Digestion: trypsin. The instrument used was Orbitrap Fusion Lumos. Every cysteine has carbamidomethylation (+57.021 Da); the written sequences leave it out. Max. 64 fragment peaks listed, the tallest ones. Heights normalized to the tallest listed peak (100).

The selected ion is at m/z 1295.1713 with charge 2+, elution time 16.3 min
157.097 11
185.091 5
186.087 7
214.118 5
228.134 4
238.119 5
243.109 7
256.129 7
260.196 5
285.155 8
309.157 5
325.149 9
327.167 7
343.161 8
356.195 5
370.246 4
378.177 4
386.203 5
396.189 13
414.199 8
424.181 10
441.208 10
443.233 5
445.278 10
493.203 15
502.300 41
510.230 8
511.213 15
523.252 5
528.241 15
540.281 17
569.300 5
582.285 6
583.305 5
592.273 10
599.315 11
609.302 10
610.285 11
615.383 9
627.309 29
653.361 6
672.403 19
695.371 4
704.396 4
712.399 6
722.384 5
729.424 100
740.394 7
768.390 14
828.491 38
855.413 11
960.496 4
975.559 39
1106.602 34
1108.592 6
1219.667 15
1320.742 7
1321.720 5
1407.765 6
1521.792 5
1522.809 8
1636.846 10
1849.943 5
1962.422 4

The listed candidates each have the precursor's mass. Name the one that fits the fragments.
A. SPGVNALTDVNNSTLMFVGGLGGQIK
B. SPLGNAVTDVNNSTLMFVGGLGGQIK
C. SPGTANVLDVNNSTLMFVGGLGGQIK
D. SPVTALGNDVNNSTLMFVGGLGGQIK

C fits best. For the b and y ions, the match counts are 18 for A, 19 for B, 21 for C and 18 for D.

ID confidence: very strong, 99%
What each peak is: 729.424 is y8 | 502.300 is y5 | 975.559 is y10 | 828.491 is y9 | 1106.602 is y11 | 627.309 is b7 | 672.403 is y7 | 540.281 is int(PGTANV) | 511.213 is b6-NH3 | 528.241 is b6 | 396.189 is b5-H2O | 157.097 is a2 | 599.315 is a7 | 855.413 is b9 | 610.285 is b7-NH3 | 441.208 is int(PGTAN) | 445.278 is y4 | 609.302 is b7-H2O | 325.149 is b4-H2O | 615.383 is y6 | 510.230 is b6-H2O | 414.199 is b5 | 343.161 is b4 | 1522.809 is y15+i | 285.155 is int(ANV) | 256.129 is int(PGT) | 1320.742 is y13 | 186.087 is int(AN) | 740.394 is b8 | 327.167 is int(PGTA) | 243.109 is int(GGQ) | 1407.765 is y14 | 712.399 is y8-NH3 | 1521.792 is y15 | 238.119 is int(PGT-H2O) | 214.118 is a3 | 722.384 is b8-H2O | 386.203 is a5 | 185.091 is b2 | 1849.943 is y18 | 260.196 is y2 | 356.195 is int(LGGQ) | 228.134 is int(GGL) | 370.246 is y3-H2O | 704.396 is y14²⁺ | 695.371 is y14-H2O²⁺